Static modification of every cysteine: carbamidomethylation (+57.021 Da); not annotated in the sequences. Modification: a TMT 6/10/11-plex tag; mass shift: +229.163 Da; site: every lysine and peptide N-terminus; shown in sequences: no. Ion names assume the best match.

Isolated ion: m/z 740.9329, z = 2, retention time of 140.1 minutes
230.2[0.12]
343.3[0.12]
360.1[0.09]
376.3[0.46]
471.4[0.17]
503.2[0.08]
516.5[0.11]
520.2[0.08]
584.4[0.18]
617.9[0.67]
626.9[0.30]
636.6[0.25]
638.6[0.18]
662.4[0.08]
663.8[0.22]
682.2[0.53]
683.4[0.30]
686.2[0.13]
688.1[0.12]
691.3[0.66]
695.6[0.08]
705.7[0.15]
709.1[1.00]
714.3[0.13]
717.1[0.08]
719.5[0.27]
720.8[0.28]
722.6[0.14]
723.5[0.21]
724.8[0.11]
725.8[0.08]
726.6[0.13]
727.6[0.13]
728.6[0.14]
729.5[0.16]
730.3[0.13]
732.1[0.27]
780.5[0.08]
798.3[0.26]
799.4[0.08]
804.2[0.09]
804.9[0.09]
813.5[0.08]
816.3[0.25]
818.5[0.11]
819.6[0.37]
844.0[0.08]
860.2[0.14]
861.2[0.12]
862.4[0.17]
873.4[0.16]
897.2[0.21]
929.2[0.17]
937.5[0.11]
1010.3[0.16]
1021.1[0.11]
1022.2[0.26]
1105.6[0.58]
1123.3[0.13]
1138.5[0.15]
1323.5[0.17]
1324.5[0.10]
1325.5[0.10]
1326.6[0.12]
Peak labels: y1 +K at 376.3, y4 +CFD at 798.3, y7 +QLV at 1138.5, b1 +L at 343.3, b2 +Q at 471.4, b3 +L at 584.4, b4 +V at 683.4, b7 +CFD at 1105.6, y4-H2O at 780.5, precursor-H2O^2 at 732.1, y4 13C at 799.4
Best candidate: LQLVCFDK 99%
Mass error: -0.9 ppm; Matched intensity: 21%; Cleavages seen: 5 of 7; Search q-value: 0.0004; Source protein: Polyamine-transporting ATPase 13A2 (ATP13A2, Q9NQ11); Protein positions: 507-514; Species: Homo sapiens; Order not shown by the fragments: C5-D7

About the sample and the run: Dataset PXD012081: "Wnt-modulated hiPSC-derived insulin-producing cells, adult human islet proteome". Species sampled: Homo sapiens. The sample: run type: fraction series; material: hiPSC-derived pancreatic endocrine cells and adult pancreatic islets (mixed in TMT pool); extract: basic pH reversed-phase peptide fraction. The enzyme used for digestion was trypsin. Fragmentation by CID; spectra measured on Orbitrap Fusion. Fragment tolerance: 0.5 m/z.